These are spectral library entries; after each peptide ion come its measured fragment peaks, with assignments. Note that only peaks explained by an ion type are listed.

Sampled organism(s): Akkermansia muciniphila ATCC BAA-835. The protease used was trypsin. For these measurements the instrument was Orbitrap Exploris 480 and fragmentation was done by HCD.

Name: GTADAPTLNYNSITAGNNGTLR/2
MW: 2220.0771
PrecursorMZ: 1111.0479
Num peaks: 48
159.076 4 b2
175.119 8 y1
181.097 4 internal PT-H2O
199.107 5 internal PT
212.103 6 b3-H2O
288.203 3 y2
294.181 4 internal PTL-H2O
312.192 4 internal PTL
327.128 9 b4-H2O
345.140 11 b4
388.183 5 a5
389.251 3 y3
398.167 18 b5-H2O
416.177 16 b5
426.235 12 internal PTLN
446.271 8 y4
560.317 7 y5
589.298 6 internal PTLNY
596.268 4 b7-H2O
614.277 4 b7
674.357 5 y6
703.337 4 internal PTLNYN
709.351 10 b8-H2O
727.363 8 b8
731.379 37 y7
802.417 29 y8
824.384 4 b9-NH3
841.405 3 b9
885.453 3 y9-H2O
886.440 8 y9-NH3
894.464 4 y17-H2O^2
894.951 14 y17-NH3^2
903.464 100 y9
930.463 3 y18-NH3^2
938.980 8 y18^2
1004.475 5 b10
1016.549 18 y10
1102.539 5 parent-NH3^2
1103.577 29 y11
1200.601 4 y12-NH3
1217.623 39 y12
1380.688 30 y13
1477.706 5 y14-NH3
1494.730 39 y14
1607.821 9 y15
1708.869 4 y16
1788.888 3 y17-NH3
1805.913 17 y17
ID confidence: 99%

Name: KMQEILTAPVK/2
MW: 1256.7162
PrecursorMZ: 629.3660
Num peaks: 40
101.107 9 a1
104.053 6 imm. M
129.102 100 y1-H2O
130.086 13 y1-NH3
141.103 5 internal AP-CO
147.112 38 y1
169.097 6 internal AP
169.134 7 internal PV-CO
197.129 9 internal PV
243.115 4 b2-NH3
246.183 6 y2
258.110 4 internal QE
260.109 4 internal MQ
260.144 13 b2
325.225 5 y3-H2O
343.234 70 y3
370.193 7 b3-H2O
388.201 8 b3
389.150 5 internal MQE
413.725 8 b7-H2O^2
414.273 21 y4
422.736 5 b7^2
449.249 10 b8-H2O^2
490.795 6 y9-H2O^2
515.319 20 y5
620.357 8 parent-H2O^2
620.855 26 parent-NH3^2
726.391 4 b6-NH3
741.487 23 y7
743.412 12 b6
826.453 9 b7-H2O
844.455 11 b7
870.528 30 y8
897.490 14 b8-H2O
898.478 9 b8-NH3
915.496 53 b8
981.558 16 y9-NH3
998.585 63 y9
1111.620 12 b10
1129.628 60 y10
ID confidence: 99%

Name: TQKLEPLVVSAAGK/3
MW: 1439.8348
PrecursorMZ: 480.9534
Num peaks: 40
102.055 5 imm. E
129.102 23 y1-H2O
147.113 10 y1
159.077 4 internal SA
171.149 8 internal VV-CO
183.149 14 internal PL-CO
186.124 6 y2-H2O
187.107 5 y2-NH3
199.144 4 internal VV
204.134 26 y2
211.144 11 internal PL
230.113 21 b2
258.144 4 y3-NH3
275.171 29 y3
287.135 3 internal SAAG
310.213 4 internal PLV
329.181 6 y4-NH3
340.685 6 b6-NH3^2
346.208 23 y4
349.197 28 b6^2
358.209 7 b3
371.228 5 internal KLE
405.739 10 b7^2
421.262 7 y9^2
433.240 86 y5
453.279 6 b4-H2O
455.270 6 b8^2
468.280 8 internal KLEP
471.295 9 b4
514.302 5 y6-H2O
532.309 100 y6
600.335 29 b5
631.377 70 y7
697.389 11 b6
744.459 10 y8
782.474 4 a7
792.463 5 b7-H2O
810.471 47 b7
841.518 8 y9
909.541 14 b8
ID confidence: 99%

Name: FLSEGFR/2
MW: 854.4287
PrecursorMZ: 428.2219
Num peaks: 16
120.081 57 imm. F
158.092 2 y1-NH3
175.119 6 y1
201.123 1 internal LS
233.165 39 a2
261.159 7 b2
274.104 1 internal SEG
362.182 3 y3-NH3
379.209 12 y3
419.214 1 parent-H2O^2
508.251 7 y4
577.272 2 y5-H2O
578.257 3 y5-NH3
595.283 100 y5
690.357 3 y6-H2O
708.368 19 y6
ID confidence: 99%